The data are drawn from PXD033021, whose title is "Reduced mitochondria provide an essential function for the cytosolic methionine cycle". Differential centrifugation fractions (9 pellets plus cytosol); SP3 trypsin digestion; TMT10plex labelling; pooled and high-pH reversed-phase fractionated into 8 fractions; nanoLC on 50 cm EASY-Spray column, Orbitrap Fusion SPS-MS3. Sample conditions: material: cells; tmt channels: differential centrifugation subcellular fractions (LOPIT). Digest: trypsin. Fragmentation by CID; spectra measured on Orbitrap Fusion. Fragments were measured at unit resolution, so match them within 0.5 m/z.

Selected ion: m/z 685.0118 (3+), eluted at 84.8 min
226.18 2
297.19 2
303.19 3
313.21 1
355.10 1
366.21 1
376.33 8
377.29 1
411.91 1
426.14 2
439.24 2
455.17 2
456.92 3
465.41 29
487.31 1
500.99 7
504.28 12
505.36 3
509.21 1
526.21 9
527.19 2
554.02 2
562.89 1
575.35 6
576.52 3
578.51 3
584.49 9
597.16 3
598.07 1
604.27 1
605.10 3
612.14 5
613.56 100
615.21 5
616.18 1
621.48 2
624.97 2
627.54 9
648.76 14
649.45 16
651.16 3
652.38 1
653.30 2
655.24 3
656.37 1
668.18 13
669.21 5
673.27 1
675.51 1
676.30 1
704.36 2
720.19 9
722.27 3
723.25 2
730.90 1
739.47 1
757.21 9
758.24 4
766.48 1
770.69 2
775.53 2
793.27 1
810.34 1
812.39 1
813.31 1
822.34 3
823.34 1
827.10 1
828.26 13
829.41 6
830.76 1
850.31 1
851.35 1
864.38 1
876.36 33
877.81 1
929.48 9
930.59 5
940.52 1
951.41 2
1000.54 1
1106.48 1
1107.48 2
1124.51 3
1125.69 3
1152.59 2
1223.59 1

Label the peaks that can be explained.
303.19 → b2+
376.33 → y1+
377.29 → y1+ isotope
465.41 → y6++
500.99 → y7++
504.28 → y2+
505.36 → y2+ isotope
575.35 → y3+
597.16 → b5-H2O+
598.07 → b5-H2O+ isotope
613.56 → y9++
615.21 → b5+
616.18 → b5+ isotope
648.76 → y10++
668.18 → b6-H2O+
704.36 → y4+
720.19 → y12++
757.21 → b7+
758.24 → b7+ isotope
775.53 → b15++
828.26 → b8+
829.41 → b8+ isotope
876.36 → y15++
929.48 → y6+
930.59 → y6+ isotope
1124.51 → b11+

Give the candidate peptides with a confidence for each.
(ac)-MEPNTAAAPQAPQEAQK(tmt)
Confidence: firm
Other candidates: none close

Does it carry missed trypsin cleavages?
No missed cleavages.

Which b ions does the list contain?
b2, b5, b7, b8, b11 and b15.

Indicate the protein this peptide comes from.
Reticulon domain-containing protein (PAPYR_5710, A0ABQ8UGZ4), residues 1 to 17.